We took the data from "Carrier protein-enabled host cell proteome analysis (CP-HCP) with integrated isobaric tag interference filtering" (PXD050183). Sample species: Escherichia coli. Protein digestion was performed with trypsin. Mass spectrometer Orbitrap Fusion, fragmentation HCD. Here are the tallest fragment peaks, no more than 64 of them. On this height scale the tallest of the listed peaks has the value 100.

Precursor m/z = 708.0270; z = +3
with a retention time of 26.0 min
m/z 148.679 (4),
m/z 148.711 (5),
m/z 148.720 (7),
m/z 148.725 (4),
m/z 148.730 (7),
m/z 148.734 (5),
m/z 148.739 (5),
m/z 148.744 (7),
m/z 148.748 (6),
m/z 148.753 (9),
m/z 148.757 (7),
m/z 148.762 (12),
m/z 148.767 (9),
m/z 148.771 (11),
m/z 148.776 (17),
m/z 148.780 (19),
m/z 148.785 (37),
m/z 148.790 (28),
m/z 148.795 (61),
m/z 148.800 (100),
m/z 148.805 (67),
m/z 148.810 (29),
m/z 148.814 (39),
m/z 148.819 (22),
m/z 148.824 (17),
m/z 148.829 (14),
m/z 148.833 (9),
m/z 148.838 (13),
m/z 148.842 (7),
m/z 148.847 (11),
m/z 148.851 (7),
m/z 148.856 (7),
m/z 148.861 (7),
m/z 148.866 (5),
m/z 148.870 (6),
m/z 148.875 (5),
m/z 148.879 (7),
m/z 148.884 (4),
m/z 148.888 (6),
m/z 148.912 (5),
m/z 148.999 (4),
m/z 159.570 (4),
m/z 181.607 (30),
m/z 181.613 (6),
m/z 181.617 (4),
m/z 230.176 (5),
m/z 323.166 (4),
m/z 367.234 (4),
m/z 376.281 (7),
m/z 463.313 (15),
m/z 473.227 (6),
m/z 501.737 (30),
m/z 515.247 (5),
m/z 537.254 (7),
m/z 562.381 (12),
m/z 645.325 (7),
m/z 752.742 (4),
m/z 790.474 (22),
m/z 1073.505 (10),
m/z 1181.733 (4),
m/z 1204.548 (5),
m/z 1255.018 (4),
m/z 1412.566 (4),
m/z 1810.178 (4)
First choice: (tmt)-HYDWNGAMQPMVSK(tmt) (almost certain)
Mods: a TMT 6/10/11-plex tag on the N-terminus and a TMT 6/10/11-plex tag on K14
Calculated monoisotopic mass: 2121.0541 Da
Mass error: +2.4 ppm
Backbone bonds with an ion: 10 of 13
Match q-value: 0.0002
Protein match: Penicillin-binding protein activator LpoB (lpoB, P0AB39)
Location: 77-90
Organism: Escherichia coli
Measured neutral mass: 2121.059 Da
Stretches of unproven order: Y2-D3, W4-N5, P10-M11
Assigned peaks:
- b3++, 323.166
- b1, 367.234
- y1, 376.281
- y2, 463.313
- b5++, 473.227
- b6++, 501.737
- b7++, 537.254
- y3, 562.381
- b3, 645.325
- y5, 790.474
- b7, 1073.505
- b8, 1204.548